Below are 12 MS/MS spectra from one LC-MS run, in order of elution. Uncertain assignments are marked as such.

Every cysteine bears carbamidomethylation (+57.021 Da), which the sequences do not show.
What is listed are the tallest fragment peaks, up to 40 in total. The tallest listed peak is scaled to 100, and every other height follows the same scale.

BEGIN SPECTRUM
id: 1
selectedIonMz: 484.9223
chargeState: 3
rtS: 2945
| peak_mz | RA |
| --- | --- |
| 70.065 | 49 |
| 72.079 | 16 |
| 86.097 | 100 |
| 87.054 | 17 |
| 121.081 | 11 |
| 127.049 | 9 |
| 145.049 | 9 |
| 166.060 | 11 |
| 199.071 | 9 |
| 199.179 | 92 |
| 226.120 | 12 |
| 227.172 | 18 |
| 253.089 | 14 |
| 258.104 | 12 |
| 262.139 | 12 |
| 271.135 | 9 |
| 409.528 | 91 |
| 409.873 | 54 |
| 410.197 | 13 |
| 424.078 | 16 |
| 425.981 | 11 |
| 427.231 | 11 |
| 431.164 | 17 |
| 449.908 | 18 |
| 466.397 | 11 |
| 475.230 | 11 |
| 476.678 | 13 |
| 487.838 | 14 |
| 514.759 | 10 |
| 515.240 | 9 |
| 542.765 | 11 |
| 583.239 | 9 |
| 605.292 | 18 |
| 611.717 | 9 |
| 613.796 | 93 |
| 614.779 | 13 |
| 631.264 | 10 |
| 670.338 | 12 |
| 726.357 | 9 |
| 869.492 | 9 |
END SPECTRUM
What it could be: no confident match

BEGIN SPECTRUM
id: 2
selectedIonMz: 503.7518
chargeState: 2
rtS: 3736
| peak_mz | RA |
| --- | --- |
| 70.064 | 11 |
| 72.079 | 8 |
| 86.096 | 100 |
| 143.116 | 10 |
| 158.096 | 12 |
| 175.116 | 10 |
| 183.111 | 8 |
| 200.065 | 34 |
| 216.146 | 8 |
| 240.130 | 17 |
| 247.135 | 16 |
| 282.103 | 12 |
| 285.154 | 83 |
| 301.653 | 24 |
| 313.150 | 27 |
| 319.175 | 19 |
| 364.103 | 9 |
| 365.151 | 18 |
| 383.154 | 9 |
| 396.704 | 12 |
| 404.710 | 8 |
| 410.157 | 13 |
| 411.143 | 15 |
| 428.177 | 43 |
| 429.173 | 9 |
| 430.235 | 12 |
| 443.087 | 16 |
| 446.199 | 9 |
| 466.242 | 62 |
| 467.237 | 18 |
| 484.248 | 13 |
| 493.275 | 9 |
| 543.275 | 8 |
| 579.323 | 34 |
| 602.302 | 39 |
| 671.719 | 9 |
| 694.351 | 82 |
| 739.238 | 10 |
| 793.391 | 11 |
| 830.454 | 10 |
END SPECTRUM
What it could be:
1. [Formyl]-GNLDIFSGR (confidence 0.90)
Ion assignments: 86.10 is imm(L/I) | 175.12 is y1 | 200.07 is b2 | 285.15 is a3 | 313.15 is b3 | 319.18 is y3 | 411.14 is b4-NH3 | 428.18 is b4 | 466.24 is y4 | 579.32 is y5 | 694.35 is y6

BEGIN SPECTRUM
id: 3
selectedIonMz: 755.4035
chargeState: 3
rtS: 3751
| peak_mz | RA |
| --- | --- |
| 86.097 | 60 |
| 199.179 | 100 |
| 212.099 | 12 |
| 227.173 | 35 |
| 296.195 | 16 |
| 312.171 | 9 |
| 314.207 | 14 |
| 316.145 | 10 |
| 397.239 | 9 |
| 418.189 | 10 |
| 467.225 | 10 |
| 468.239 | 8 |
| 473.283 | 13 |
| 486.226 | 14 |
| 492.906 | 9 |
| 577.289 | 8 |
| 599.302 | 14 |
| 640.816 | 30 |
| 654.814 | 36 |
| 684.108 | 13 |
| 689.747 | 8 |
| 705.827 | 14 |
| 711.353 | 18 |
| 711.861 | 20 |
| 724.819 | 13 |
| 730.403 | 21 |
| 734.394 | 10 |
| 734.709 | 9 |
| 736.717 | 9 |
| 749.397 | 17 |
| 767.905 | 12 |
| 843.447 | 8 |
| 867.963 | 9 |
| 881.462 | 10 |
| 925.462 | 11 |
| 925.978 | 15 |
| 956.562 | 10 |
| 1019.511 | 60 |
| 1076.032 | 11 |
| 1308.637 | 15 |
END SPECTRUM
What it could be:
1. LISTSEVILPNSENT[Formyl]VGGHLR (confidence 0.30)
Ion assignments: 86.10 is imm(L/I) | 199.18 is a2 | 227.17 is b2 | 296.20 is b3-H2O | 314.21 is b3 | 397.24 is b4-H2O | 654.81 is y12++ | 711.35 is y13++ | 711.86 is y13++ iso1 | 730.40 is b7 | 749.40 is prec-H2O+++ | 767.91 is y14++ | 881.46 is y8 | 925.46 is y17++ | 956.56 is b9 | 1019.51 is y19++ | 1308.64 is y12

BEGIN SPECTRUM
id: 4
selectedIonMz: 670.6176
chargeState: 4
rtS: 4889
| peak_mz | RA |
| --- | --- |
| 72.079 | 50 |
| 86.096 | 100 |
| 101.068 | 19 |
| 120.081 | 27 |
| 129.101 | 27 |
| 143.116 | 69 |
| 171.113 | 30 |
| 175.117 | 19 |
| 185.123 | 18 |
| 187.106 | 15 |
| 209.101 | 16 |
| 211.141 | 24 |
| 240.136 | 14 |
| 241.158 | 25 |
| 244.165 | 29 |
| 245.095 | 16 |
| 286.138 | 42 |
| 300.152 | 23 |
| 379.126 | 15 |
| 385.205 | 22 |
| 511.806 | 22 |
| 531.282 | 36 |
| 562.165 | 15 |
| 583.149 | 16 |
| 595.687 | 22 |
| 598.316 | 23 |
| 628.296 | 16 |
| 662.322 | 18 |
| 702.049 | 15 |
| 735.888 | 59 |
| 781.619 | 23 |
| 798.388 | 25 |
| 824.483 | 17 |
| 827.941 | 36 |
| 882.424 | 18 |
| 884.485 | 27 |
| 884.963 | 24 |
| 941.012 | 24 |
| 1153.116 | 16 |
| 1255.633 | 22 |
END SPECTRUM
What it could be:
1. AVDVVANELIAISKPGEVDQVQLDR with an M+1 precursor (confidence 0.90)
Ion assignments: 72.08 is imm(V) | 86.10 is imm(L/I) | 143.12 is a2 | 171.11 is b2 | 175.12 is y1 | 286.14 is b3 | 385.21 is b4 | 531.28 is y4 | 735.89 is y13++ | 798.39 is b8 | 827.94 is y15++ | 884.49 is y16++ | 941.01 is y17++ | 1255.63 is y11

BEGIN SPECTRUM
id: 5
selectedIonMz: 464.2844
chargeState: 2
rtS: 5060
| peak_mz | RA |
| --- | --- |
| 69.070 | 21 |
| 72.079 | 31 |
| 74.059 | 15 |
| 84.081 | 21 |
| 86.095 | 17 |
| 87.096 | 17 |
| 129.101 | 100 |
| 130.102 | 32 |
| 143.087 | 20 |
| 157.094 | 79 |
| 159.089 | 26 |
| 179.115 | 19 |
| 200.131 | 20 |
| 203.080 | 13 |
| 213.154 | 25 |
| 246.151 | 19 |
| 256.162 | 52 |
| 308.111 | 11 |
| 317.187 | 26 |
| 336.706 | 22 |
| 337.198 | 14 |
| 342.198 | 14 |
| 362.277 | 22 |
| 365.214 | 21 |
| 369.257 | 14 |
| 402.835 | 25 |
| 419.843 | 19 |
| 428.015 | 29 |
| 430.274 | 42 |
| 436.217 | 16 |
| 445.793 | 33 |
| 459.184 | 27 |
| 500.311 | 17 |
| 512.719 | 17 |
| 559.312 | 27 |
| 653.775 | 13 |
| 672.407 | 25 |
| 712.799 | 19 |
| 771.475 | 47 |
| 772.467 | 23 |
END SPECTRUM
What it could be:
1. [Carbamyl]-IVLELAAR (confidence 0.90)
Ion assignments: 72.08 is imm(V) | 86.10 is imm(L/I) | 129.10 is a1 | 157.09 is b1 | 246.15 is y2 | 256.16 is b2 | 317.19 is y3 | 336.71 is y6++ | 342.20 is int VLE | 369.26 is b3 | 430.27 is y4 | 559.31 is y5 | 672.41 is y6 | 771.48 is y7

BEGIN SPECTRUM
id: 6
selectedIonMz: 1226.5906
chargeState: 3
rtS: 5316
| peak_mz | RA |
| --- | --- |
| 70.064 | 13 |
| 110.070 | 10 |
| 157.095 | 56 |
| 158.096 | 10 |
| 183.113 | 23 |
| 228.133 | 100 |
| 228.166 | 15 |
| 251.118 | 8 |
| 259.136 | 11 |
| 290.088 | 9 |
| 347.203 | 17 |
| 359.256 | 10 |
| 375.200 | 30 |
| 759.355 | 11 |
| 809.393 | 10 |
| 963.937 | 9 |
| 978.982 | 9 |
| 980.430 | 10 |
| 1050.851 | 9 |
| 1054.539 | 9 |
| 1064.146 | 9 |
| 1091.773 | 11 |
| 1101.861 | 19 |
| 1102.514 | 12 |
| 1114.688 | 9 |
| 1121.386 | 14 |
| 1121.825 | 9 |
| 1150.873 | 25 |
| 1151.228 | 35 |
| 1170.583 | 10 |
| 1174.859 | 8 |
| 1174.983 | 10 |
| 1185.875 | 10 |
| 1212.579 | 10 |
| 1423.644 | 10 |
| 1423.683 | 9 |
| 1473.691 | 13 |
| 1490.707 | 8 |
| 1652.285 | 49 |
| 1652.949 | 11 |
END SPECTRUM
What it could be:
1. GVAFPTCVSVNNTVCHFSPLASD[Methyl]ESVLEDGDIVK (confidence 0.10)
2. GVAFPTCVSVNNTVCHFSPLASDESVLED[Methyl]GDIVK (confidence 0.10)
3. GVAFPTCVSVNNTVCHFSPLASDESVLEDGD[Methyl]IVK (confidence 0.10)
4. GVAFPTCVSVNNTVCHFSPLASDESVLE[Methyl]DGDIVK (confidence 0.05)
Positional isomers that this scan does not fully resolve.
Ion assignments, assuming the first: 70.06 is imm(P) | 110.07 is imm(H) | 157.10 is b2 | 228.13 is b3 | 359.26 is y3 | 375.20 is b4 | 980.43 is b18-H2O++ | 1150.87 is y31+++ | 1423.68 is y26++ | 1473.69 is y14-NH3 | 1490.71 is y14 | 1652.29 is y30++

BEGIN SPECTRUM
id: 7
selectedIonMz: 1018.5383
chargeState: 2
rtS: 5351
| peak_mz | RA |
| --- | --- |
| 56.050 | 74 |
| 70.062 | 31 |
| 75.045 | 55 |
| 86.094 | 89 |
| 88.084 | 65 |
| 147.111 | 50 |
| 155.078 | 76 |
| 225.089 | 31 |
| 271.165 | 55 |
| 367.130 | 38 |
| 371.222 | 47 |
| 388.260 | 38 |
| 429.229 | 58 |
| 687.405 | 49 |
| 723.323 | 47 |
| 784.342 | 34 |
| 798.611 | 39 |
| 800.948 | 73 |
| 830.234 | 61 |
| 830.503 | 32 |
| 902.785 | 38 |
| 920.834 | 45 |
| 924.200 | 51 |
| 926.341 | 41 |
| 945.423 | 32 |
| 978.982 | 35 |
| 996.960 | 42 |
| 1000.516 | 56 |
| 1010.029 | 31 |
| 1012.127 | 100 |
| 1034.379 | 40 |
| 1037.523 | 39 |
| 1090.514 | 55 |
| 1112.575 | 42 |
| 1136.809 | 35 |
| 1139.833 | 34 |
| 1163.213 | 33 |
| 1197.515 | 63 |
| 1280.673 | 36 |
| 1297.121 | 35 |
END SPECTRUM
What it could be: no reliable match

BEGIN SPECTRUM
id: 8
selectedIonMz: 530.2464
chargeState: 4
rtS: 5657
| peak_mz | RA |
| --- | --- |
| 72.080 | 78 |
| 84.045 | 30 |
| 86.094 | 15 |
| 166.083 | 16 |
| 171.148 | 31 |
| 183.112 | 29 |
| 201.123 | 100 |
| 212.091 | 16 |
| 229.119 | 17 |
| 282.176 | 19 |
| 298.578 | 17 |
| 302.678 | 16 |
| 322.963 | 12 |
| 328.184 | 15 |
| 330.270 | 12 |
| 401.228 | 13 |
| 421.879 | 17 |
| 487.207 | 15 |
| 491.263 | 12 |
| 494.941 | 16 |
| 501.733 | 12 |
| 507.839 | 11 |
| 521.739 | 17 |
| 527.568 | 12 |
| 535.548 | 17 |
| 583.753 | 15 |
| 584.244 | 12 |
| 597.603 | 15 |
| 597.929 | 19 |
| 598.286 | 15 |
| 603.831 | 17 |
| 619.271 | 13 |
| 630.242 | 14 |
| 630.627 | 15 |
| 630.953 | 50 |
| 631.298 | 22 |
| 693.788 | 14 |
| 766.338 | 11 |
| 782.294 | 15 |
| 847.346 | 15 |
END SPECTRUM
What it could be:
1. DLVVSVMSAMGEEQICALK plus a calcium ion in place of two protons (+37.947 Da), site not determined (confidence 0.30)
Ion assignments: 72.08 is imm(V) | 84.05 is imm(E-H2O) | 86.09 is imm(L/I) | 201.12 is a2 | 229.12 is b2 | 302.68 is y5++ | 328.18 is b3 | 491.26 is y4

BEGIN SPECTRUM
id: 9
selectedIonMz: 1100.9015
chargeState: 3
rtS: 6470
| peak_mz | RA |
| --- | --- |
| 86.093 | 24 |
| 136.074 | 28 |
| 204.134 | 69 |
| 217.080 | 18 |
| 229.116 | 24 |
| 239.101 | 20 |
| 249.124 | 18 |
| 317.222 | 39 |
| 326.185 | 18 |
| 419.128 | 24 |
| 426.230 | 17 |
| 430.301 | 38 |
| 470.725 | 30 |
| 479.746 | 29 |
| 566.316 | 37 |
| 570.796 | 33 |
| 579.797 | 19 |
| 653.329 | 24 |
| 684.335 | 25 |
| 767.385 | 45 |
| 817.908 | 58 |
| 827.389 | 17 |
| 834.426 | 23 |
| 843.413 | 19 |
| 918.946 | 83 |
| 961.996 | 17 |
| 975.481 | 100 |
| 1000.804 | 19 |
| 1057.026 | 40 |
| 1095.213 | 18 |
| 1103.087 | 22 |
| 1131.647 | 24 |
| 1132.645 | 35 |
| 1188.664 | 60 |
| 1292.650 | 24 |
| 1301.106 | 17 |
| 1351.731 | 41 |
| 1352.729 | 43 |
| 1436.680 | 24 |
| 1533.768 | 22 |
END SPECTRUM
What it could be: unknown

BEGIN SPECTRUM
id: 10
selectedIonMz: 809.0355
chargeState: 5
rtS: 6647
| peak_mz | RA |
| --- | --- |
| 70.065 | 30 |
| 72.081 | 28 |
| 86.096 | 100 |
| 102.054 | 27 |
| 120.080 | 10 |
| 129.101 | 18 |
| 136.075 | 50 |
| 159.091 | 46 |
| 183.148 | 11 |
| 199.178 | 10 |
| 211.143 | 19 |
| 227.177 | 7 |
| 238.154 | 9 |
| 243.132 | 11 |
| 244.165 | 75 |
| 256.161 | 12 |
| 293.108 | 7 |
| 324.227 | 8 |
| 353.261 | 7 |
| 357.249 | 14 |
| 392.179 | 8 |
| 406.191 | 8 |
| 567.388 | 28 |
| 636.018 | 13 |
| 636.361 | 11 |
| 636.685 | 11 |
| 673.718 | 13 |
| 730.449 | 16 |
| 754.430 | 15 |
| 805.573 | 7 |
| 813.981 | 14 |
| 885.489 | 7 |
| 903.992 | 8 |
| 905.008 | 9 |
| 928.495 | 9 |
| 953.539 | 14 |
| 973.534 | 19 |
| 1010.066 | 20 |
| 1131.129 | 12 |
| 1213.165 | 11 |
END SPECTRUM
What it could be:
1. KVPVLVHHDKPLAES[Formyl]QVILEYIDETWENYPILPK (confidence 0.20)
2. [Formyl]-KVPVLVHHDKPLAESQVILEYIDETWENYPILPK (confidence 0.10)
3. K[Formyl]VPVLVHHDKPLAESQVILEYIDETWENYPILPK (confidence 0.05)
Positional isomers that this scan does not fully resolve.
Ion assignments, assuming the first: 70.07 is imm(P) | 72.08 is imm(V) | 86.10 is imm(L/I) | 102.05 is imm(E) | 129.10 is y1-H2O | 136.08 is imm(Y) | 159.09 is imm(W) | 199.18 is int IL-CO | 211.14 is b2-NH3 | 227.18 is int IL | 243.13 is int LE | 244.17 is y2 | 324.23 is int PIL | 357.25 is y3 | 392.18 is int YID | 567.39 is y5 | 636.02 is b17+++ | 673.72 is b18+++ | 730.45 is y6 | 754.43 is b20+++ | 903.99 is b16++ | 953.54 is b17++ | 973.53 is y8 | 1010.07 is b18++ | 1131.13 is b20++

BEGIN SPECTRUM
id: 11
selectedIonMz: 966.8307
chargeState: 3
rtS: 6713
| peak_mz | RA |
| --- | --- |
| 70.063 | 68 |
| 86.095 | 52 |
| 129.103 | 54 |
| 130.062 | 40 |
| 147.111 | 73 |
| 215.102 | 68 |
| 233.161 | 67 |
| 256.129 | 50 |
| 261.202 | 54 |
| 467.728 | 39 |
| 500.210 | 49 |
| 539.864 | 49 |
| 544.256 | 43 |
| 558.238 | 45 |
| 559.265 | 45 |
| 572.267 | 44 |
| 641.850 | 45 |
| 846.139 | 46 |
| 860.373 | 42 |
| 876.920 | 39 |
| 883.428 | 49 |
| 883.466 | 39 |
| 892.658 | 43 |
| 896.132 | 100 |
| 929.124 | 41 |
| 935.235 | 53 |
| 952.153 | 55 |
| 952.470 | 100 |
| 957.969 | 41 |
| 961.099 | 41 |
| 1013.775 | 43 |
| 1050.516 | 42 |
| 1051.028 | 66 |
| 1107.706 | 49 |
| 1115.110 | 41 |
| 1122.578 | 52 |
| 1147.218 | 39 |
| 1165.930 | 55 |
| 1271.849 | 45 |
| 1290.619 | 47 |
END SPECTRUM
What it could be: no peptide assigned

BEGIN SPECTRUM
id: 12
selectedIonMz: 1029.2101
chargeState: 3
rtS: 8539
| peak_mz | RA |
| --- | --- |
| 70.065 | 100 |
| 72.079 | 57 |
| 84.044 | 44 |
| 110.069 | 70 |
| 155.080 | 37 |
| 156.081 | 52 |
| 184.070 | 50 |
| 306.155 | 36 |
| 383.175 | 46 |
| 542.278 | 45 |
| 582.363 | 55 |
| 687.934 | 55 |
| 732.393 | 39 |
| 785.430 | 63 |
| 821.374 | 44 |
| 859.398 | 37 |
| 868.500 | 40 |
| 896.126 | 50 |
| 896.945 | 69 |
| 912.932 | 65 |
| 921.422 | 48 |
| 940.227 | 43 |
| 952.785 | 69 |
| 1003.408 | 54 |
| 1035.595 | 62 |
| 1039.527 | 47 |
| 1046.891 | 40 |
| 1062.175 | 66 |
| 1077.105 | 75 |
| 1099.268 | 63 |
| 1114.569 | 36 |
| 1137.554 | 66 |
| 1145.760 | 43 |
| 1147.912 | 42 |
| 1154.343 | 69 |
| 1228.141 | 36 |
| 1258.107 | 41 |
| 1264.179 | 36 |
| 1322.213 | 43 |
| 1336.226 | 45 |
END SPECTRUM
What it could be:
1. GISEFVVMAADTEPLEILLHLPLLAEDK with a sodium ion in place of a proton (+21.982 Da); the site is not settled (confidence 0.40)
Ion assignments: 70.07 is imm(P) | 72.08 is imm(V) | 84.04 is imm(E-H2O) | 110.07 is imm(H) | 687.93 is y12++ | 732.39 is b7 | 785.43 is y7 | 868.50 is y15++ | 1035.60 is y9

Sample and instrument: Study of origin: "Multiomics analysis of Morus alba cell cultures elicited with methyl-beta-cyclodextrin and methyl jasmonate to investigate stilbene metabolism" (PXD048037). The analysed material came from Morus alba. The sample: material: suspension culture cells; extract: total protein, phenol extraction, tryptic digest; time: 48 h. enzyme=trypsin. Mass spectrometer 6550 iFunnel Q-TOF LC/MS, fragmentation CID.